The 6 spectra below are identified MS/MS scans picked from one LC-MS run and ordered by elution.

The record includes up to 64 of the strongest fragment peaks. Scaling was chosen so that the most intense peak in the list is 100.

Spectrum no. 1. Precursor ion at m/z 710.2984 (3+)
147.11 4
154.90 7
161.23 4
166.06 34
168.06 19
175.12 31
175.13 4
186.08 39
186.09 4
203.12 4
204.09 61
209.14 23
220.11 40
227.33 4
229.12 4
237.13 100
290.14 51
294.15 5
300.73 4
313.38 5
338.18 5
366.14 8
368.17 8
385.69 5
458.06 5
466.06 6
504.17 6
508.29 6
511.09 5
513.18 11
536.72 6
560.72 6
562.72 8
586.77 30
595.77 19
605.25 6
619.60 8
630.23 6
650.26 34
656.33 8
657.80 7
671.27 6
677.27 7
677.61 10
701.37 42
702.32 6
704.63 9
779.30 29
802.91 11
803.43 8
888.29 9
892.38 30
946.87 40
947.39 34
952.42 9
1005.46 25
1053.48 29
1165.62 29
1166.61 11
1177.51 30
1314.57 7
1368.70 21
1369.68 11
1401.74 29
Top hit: VHTEC[Propionamide]C[Propionamide]HGDLLEC[Propionamide]ADDR, 99%
Modified residues: propionamide on C5, propionamide on C6 and propionamide on C13 | Calculated monoisotopic mass: 2127.8772 Da | Mass error: -1.8 ppm | Bond coverage: 11 of 16 | Protein: Albumin (ALB, P02768) | Position in protein: 265-281 | Protein's organism: Homo sapiens
Matched peaks: 175.12 y1, 209.14 a2, 237.13 b2, 290.14 y2, 338.18 b3, 562.72 b9²⁺, 650.26 y5, 657.80 y11²⁺, 677.27 y16³⁺, 677.61 y16³⁺ isotope, 704.63 precursor-NH3³⁺, 779.30 y6, 892.38 y7, 946.87 y15²⁺, 1005.46 y8, 1177.51 y10, 1314.57 y11

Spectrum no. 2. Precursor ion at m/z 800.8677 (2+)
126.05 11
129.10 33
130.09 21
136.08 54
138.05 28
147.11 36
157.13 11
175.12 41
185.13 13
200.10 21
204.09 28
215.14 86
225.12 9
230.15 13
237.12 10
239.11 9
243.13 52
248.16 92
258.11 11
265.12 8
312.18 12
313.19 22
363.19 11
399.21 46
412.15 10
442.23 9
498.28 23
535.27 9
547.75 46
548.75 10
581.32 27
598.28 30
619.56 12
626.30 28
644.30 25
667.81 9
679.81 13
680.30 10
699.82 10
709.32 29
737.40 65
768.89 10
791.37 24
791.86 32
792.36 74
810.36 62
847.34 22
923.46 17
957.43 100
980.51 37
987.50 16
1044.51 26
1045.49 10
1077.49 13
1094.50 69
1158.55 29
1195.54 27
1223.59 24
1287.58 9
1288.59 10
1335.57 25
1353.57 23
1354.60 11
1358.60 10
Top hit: EIYTHFTC[Propionamide]ATDTK, 99%
Modified residues: propionamide on C8 | Calculated monoisotopic mass: 1599.7239 Da | Mass error: -1.9 ppm | Bond coverage: 10 of 12
Matched peaks: 129.10 y1-H2O, 130.09 y1-NH3, 136.08 imm Y, 147.11 y1, 215.14 a2, 225.12 b2-H2O, 230.15 y2-H2O, 237.12 int(YT-CO), 239.11 int(TH), 243.13 b2, 248.16 y2, 265.12 int(YT), 363.19 y3, 535.27 y5, 547.75 y9²⁺, 598.28 y10²⁺, 626.30 b5-H2O, 644.30 b5, 679.81 y11²⁺, 709.32 y6, 791.37 b6, 791.86 precursor-H2O²⁺, 792.36 precursor-NH3²⁺, 810.36 y7, 957.43 y8, 1094.50 y9, 1195.54 y10, 1335.57 b11-H2O, 1353.57 b11, 1358.60 y11

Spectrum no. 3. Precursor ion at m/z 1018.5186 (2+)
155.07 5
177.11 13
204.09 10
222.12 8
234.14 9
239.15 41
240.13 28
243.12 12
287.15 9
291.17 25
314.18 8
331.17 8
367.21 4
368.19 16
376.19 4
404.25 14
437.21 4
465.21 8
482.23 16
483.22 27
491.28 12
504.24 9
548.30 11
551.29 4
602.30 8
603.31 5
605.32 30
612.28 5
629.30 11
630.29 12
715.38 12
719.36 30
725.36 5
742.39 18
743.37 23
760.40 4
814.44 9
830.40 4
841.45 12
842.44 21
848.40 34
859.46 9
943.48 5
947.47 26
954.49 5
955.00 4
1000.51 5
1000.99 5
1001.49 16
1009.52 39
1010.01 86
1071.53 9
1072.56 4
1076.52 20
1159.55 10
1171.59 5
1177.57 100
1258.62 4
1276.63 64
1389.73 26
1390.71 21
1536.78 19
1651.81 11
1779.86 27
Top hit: QKGADFLVTEVENGGSLGSK, 99%
Modified residues: none | Calculated monoisotopic mass: 2035.0222 Da | Mass error: +0.2 ppm | Bond coverage: 18 of 19 | Protein: Pyruvate kinase PKM (PKM, P14618) | Position in protein: 187-206 | Protein's organism: Homo sapiens
Matched peaks: 234.14 y2, 239.15 b2-H2O, 240.13 b2-NH3, 291.17 y3, 314.18 b3, 367.21 b4-H2O, 368.19 b4-NH3, 376.19 int(DFL), 404.25 y4, 482.23 b5-H2O, 483.22 b5-NH3, 491.28 y5, 548.30 y6, 605.32 y7, 629.30 b6-H2O, 630.29 b6-NH3, 719.36 y8, 742.39 b7-H2O, 743.37 b7-NH3, 760.40 b7, 830.40 y9-H2O, 841.45 b8-H2O, 842.44 b8-NH3, 848.40 y9, 859.46 b8, 943.48 b9-NH3, 947.47 y10, 954.49 y19²⁺, 1009.52 precursor-H2O²⁺, 1010.01 precursor-NH3²⁺, 1071.53 b10-H2O, 1076.52 y11, 1159.55 y12-H2O, 1171.59 b11-NH3, 1177.57 y12, 1258.62 y13-H2O, 1276.63 y13, 1389.73 y14, 1536.78 y15, 1651.81 y16, 1779.86 y18

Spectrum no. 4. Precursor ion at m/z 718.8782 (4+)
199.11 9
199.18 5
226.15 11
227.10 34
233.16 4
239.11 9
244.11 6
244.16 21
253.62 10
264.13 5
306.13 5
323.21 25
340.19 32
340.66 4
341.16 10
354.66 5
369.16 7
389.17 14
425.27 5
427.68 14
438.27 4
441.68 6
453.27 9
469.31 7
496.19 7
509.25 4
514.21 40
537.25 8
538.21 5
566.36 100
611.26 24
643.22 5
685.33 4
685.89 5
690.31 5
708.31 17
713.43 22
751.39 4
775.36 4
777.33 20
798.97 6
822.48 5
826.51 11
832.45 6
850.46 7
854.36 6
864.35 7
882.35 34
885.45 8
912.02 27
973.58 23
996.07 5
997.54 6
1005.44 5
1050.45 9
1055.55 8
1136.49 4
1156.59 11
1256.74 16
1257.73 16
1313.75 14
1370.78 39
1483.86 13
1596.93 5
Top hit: THTC[Propionamide]PPC[Propionamide]PAPELLGGPSVFLFPPKPK, 98%
Modified residues: propionamide on C4 and propionamide on C7 | Calculated monoisotopic mass: 2871.4816 Da | Mass error: +0.7 ppm | Bond coverage: 17 of 25
Matched peaks: 199.11 int(PE-CO), 226.15 y2-H2O, 227.10 int(PE), 239.11 b2, 244.16 y2, 306.13 b5²⁺, 323.21 int(PPK), 340.19 int(PEL), 354.66 b6²⁺, 369.16 int(C[Propionamide]PP), 441.68 b7²⁺, 453.27 int(PELL), 469.31 y4, 496.19 b4-H2O, 514.21 b4, 537.25 int(PPC[Propionamide]PA), 566.36 y5, 611.26 b5, 685.89 y13²⁺, 708.31 b6, 713.43 y6, 798.97 y15²⁺, 826.51 y7, 854.36 a7, 882.35 b7, 912.02 y17²⁺, 973.58 y8, 996.07 y19²⁺, 1050.45 b9, 1256.74 y11, 1313.75 y12, 1370.78 y13, 1483.86 y14, 1596.93 y15

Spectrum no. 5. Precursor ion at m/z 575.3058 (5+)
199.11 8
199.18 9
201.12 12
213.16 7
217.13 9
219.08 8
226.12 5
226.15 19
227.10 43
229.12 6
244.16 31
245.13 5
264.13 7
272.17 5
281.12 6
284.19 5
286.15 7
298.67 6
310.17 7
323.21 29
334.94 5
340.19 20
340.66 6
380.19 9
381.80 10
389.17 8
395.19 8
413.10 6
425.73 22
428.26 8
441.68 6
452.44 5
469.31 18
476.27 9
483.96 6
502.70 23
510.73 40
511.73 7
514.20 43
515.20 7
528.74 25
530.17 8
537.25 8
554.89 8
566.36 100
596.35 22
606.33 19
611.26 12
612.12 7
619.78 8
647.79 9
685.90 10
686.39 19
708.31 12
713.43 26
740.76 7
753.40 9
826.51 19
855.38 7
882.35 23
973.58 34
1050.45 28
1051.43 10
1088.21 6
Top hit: THTC[Propionamide]PPC[Propionamide]PAPELLGGPSVFLFPPKPK, 90%
Modified residues: propionamide on C4 and propionamide on C7 | Calculated monoisotopic mass: 2871.4816 Da | Mass error: +3.8 ppm | Bond coverage: 11 of 25
Matched peaks: 226.15 y2-H2O, 244.16 y2, 323.21 int(PPK), 340.19 int(PEL), 395.19 int(PAPE), 441.68 b7²⁺, 469.31 y4, 514.20 b4, 566.36 y5, 611.26 b5, 708.31 b6, 713.43 y6, 826.51 y7, 882.35 b7, 973.58 y8, 1050.45 b9

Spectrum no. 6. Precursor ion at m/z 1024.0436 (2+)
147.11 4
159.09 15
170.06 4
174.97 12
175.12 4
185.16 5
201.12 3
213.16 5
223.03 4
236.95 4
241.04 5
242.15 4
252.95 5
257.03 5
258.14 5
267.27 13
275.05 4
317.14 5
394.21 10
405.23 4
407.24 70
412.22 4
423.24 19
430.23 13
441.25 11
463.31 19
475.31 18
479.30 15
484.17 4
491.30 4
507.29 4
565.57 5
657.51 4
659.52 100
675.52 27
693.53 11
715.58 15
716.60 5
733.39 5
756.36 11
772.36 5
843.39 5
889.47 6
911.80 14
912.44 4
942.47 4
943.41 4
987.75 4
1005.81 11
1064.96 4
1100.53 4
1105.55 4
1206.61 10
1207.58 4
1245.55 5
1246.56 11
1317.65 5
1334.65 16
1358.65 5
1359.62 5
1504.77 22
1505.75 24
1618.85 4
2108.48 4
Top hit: LGSTAIGIQTSEGVC[Propionamide]LAVEK, 90%
Modified residues: propionamide on C15 | Calculated monoisotopic mass: 2046.0667 Da | Mass error: +2.9 ppm | Bond coverage: 9 of 19 | Protein: Proteasome subunit alpha type-5 (PSMA5, P28066) | Position in protein: 33-52 | Protein's organism: Homo sapiens
Matched peaks: 147.11 y1, 258.14 b3, 412.22 b5-H2O, 430.23 b5, 733.39 y6, 889.47 y8, 1105.55 y10, 1206.61 y11, 1317.65 y12-NH3, 1334.65 y12, 1504.77 y14

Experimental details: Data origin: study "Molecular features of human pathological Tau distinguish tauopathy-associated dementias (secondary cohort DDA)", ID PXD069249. Material from Homo sapiens was analysed. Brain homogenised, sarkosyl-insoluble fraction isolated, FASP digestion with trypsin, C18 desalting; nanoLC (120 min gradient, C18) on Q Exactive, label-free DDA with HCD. Sample conditions: material: brain tissue, Brodmann area 39; extract: sarkosyl-insoluble fraction; clinical group: corticobasal degeneration. Proteins were proteolysed with trypsin. Fragmentation was carried out by HCD, with Q Exactive HF as the instrument.